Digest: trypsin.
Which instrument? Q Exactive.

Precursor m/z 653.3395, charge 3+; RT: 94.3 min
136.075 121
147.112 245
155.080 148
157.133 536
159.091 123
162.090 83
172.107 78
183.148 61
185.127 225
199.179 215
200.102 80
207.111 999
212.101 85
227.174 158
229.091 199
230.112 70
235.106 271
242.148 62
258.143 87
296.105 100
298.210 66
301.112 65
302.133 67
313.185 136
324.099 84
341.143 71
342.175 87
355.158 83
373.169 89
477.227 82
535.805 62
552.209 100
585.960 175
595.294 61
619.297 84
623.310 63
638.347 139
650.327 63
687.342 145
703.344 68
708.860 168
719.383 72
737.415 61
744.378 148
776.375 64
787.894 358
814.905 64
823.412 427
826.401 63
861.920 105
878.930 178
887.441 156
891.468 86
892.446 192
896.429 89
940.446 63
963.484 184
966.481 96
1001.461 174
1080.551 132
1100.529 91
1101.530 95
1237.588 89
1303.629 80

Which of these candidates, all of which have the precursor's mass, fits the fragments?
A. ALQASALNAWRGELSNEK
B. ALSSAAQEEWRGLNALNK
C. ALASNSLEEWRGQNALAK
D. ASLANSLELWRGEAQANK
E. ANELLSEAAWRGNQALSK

A

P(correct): 99%
Annotation:
* 147.112 = y1
* 157.133 = a2
* 159.091 = immonium W
* 172.107 = internal QA-CO
* 185.127 = b2
* 200.102 = internal QA
* 230.112 = y4-H2O++
* 242.148 = internal LQ
* 258.143 = y2-H2O
* 313.185 = b3
* 373.169 = y3-NH3
* 477.227 = y4
* 595.294 = y10++
* 638.347 = b7-NH3
* 708.860 = y12++
* 744.378 = y13++
* 776.375 = y7
* 787.894 = y14++
* 814.905 = y15-NH3++
* 823.412 = y15++
* 878.930 = y16-NH3++
* 887.441 = y16++
* 1101.530 = y9-NH3
* 1303.629 = y11